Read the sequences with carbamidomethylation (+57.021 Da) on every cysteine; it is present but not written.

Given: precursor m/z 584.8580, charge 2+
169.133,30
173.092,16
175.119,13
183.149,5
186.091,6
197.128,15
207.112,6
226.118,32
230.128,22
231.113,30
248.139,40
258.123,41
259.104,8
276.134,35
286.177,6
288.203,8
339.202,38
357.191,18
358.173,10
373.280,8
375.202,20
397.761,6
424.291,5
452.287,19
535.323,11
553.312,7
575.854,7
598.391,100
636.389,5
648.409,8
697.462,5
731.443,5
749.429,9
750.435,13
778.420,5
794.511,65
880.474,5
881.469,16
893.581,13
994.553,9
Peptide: QFVPVPQLLK
Match confidence: very high
Other possibilities: -
PTMs: none
Calculated monoisotopic mass: 1167.7016 Da
Precursor mass error: -0.1 ppm
Backbone bonds with an ion: 5 of 9
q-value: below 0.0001
From protein: Phosphoglucosamine mutase (glmM, Q5LTP9)
Order taken from the database: Q1-F2, P6-Q7, L8-K10
Peak assignments: 373.28 y3, 598.39 y5, 697.46 y6, 794.51 y7, 397.76 y7^2, 893.58 y8, 276.13 b2, 375.20 b3, 258.12 b2-H2O, 259.10 b2-NH3, 357.19 b3-H2O, 358.17 b3-NH3, 553.31 b5-H2O, 778.42 b7-H2O, 248.14 a2, 575.85 precursor-H2O^2, 169.13 int. VP-CO, 197.13 int. VP, 226.12 int. PQ, 339.20 int. PQL, 452.29 int. PQLL, 535.32 int. PVPQL, 648.41 int. PVPQLL

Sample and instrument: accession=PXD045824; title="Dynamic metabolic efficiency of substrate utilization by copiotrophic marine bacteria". The study's record names Alteromonas macleodii and Ruegeria pomeroyi DSS-3. Experimental condition: strain: DSS-3; material: cells; medium: acetate. Digestion: trypsin. Instrument | Orbitrap Fusion.